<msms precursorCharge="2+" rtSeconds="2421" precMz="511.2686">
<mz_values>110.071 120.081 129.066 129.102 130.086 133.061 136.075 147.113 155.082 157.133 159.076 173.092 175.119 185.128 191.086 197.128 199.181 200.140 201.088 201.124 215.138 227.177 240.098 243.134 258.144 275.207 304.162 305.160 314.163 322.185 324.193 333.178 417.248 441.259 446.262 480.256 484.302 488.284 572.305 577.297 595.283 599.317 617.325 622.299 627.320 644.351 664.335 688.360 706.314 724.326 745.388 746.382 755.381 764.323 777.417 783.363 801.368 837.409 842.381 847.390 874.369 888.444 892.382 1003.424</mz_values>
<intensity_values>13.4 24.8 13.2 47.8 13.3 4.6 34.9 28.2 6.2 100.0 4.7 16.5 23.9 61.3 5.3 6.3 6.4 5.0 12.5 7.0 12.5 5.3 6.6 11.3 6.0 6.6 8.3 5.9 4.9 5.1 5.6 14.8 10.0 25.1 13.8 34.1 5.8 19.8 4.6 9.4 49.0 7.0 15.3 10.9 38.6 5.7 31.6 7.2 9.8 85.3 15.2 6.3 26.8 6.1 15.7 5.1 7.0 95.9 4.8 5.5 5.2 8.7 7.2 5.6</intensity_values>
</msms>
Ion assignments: 157.133 a2, 837.409 y7, 724.326 y6, 185.128 b2, 595.283 y5, 480.256 y4, 120.081 immonium F, 175.119 y1, 215.138 int LE-CO, 243.134 int LE, 706.314 y6-H2O, 199.181 int LL-CO, 305.160 y2-NH3, 227.177 int LL, 322.185 y2, 159.076 int GT
Assignment: ALLEDGTFR
Conf.: very strong
Mods: none | Chemical formula: C45H72N12O15 | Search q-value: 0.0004 | Species: Mus musculus | Observed mass: 1020.523 Da | Residues the ladder does not order: A1-L2, G6-T7

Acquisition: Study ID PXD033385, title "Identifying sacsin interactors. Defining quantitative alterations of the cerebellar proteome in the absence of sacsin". Organisms in this study: Homo sapiens and Mus musculus. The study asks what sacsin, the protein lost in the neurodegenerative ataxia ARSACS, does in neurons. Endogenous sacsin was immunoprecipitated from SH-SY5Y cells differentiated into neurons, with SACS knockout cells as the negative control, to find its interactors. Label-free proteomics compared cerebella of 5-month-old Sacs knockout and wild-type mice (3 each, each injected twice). Sample details: strain: C57BL/6; material: cerebellum; genotype: wild type; extract: whole tissue lysate (8 M urea); method: Orbitrap Exploris 480. The proteins were cleaved with trypsin. Note that fragmentation was by HCD.